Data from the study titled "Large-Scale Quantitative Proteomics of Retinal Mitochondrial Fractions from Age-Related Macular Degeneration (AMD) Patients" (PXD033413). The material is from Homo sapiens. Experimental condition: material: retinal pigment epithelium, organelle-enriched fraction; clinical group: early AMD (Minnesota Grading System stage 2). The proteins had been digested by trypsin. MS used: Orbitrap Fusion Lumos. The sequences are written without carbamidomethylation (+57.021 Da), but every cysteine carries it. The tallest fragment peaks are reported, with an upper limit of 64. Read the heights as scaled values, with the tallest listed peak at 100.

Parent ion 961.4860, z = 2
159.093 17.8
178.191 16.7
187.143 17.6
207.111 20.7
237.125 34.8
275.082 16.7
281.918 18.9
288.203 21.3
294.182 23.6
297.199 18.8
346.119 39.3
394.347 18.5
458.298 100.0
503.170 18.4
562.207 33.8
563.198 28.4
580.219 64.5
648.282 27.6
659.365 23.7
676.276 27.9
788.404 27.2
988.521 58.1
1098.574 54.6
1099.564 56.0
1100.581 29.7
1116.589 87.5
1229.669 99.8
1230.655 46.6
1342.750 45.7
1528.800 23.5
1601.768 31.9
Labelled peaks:
458.298	y(4)
659.365	y(6) +SN
788.404	y(7) +E
988.521	y(9) +SL
1116.589	y(10) +Q
1229.669	y(11) +I
1342.750	y(12) +L
580.219	b(5)
1098.574	y(10)-H2O
1099.564	y(10)-NH3
562.207	b(5)-H2O
563.198	b(5)-NH3
676.276	b(6)-NH3
207.111	a(2)
275.082	int(CN)
346.119	int(CNA)
Candidate peptides:
1. SFCNALIQSLESNPLTK	0.90
PTMs: only the fixed ones; Error: -2.1 ppm; Intensity explained: 68%; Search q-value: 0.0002; Source protein: Retinal-specific phospholipid-transporting ATPase ABCA4 (ABCA4, P78363); Protein's organism: Homo sapiens; Measured neutral mass: 1920.957 Da; Residues whose order the peaks leave open: S1-A5, S9-L10, S12-N13, P14-K17